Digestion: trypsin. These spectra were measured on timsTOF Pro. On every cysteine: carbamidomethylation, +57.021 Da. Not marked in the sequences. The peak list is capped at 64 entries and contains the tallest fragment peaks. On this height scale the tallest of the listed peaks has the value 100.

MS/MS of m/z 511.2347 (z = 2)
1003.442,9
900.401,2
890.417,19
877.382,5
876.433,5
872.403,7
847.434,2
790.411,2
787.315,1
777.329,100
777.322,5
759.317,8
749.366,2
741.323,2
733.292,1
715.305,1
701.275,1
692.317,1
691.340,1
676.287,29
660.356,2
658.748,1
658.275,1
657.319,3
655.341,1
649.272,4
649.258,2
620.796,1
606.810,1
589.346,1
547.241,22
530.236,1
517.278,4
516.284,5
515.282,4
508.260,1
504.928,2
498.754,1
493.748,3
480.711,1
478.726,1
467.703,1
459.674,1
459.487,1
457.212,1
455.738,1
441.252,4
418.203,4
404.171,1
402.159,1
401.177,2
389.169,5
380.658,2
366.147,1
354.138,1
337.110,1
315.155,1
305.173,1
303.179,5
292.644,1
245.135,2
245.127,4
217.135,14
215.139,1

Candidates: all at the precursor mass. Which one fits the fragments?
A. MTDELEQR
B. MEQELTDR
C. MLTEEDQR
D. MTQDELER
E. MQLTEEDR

The answer is C.

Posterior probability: 0.99
What each peak is:
internal LT 215.139
a2 217.135
b2 245.135
y2 303.179
y6-NH3++ 380.658
y6++ 389.169
y3-NH3 401.177
y3 418.203
b4-H2O 457.212
y4 547.241
y5-H2O 658.275
y5 676.287
b6-H2O 701.275
y6-H2O 759.317
y6 777.329
y7-H2O 872.403
y7 890.417